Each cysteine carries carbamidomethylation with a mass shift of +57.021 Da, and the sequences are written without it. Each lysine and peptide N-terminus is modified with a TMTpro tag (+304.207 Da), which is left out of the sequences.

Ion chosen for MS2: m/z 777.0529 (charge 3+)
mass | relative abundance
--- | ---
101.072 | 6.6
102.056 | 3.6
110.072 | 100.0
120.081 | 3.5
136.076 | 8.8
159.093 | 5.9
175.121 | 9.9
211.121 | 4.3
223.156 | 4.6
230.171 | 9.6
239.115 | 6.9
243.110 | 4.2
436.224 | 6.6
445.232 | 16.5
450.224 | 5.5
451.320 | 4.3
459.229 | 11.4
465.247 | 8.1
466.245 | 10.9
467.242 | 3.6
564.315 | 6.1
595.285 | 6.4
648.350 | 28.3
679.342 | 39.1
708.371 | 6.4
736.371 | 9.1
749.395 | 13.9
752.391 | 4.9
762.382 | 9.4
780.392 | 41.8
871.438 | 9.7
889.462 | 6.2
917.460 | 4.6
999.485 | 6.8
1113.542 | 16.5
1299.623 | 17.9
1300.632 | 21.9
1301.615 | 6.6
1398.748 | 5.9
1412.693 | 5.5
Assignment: CVDTHIWNQYLEYQR
ID confidence: confident
Elemental formula: C98[13C]7H154N26[15N]2O30S
Monoisotopic mass: 2328.1282 Da
Mass error: +3.7 ppm
Bond coverage: 13 of 14
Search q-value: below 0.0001
Protein: Damage-control phosphatase ARMT1 (Armt1, A6H630)
Organism: Mus musculus
Precursor neutral mass: 2328.137 Da
Order taken from the database: Y13-Q14
Annotation:
101.072: immonium Q
102.056: immonium E
110.072: immonium H
136.076: immonium Y
159.093: immonium W
175.121: y(1)+
211.121: TH-CO internal
239.115: TH internal
243.110: NQ internal
436.224: y(6)++
450.224: b(5)-H2O++
459.229: b(5)++
465.247: b(1)+
466.245: y(3)+
564.315: b(2)+
595.285: y(4)+
679.342: b(3)+
708.371: y(5)+
762.382: b(4)-H2O+
780.392: b(4)+
871.438: y(6)+
889.462: a(5)+
917.460: b(5)+
999.485: y(7)+
1113.542: y(8)+
1299.623: y(9)+
1300.632: y(9)+ 13C
1412.693: y(10)+

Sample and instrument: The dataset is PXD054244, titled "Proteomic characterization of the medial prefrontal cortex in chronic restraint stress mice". The analysed material came from Mus musculus. Digestion enzyme: trypsin. MS/MS acquired on Orbitrap Fusion Lumos.